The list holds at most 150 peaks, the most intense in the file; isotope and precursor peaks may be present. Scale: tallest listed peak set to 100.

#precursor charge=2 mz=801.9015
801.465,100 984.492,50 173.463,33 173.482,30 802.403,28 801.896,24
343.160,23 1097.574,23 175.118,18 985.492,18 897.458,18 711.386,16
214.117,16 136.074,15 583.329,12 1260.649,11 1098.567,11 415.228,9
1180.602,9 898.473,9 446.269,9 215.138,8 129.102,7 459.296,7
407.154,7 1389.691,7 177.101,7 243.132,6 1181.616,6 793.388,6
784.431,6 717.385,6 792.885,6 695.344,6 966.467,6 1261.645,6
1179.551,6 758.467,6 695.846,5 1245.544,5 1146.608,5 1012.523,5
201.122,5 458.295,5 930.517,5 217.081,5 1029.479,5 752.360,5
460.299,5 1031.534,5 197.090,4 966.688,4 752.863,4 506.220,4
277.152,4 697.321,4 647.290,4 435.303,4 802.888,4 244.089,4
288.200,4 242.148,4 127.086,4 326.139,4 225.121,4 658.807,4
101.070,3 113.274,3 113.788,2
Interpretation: VNEYLSWQHSAIR (prob. 99%)
Mods: none
Monoisotopic mass: 1601.7950 Da
Error: -4.1 ppm
Share of listed intensity explained: 51%
Bond coverage: 11 of 12
Taxon: Labeo rohita
Neutral mass: 1601.788 Da
Residues whose order the peaks leave open: S10-A11
Annotation: 101.07 (imm Q), 136.07 (imm Y), 175.12 (y1), 197.09 (b2-NH3), 201.12 (internal LS), 214.12 (b2), 244.09 (internal NE), 277.15 (internal YL), 288.20 (y2), 343.16 (b3), 407.15 (internal NEY), 446.27 (y4), 506.22 (b4), 583.33 (y5), 695.34 (y11 2+), 695.85 (y11 2+ iso1), 711.39 (y6), 752.36 (y12 2+), 752.86 (y12 2+ iso1), 792.89 (p-H2O 2+), 793.39 (p-H2O 2+ iso1), 801.90 (p 2+), 802.40 (p 2+ iso1), 897.46 (y7), 966.47 (y8-H2O), 984.49 (y8), 985.49 (y8 iso1), 1097.57 (y9), 1260.65 (y10), 1261.65 (y10 iso1), 1389.69 (y11)

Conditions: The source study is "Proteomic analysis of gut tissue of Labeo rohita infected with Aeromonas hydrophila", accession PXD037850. This sample is of Labeo rohita origin. Sample conditions: material: intestine tissue; treatment: vehicle (PBS injection); time: 48 hours post infection. The protease here was trypsin. Mass spectrometer Orbitrap Fusion, fragmentation HCD.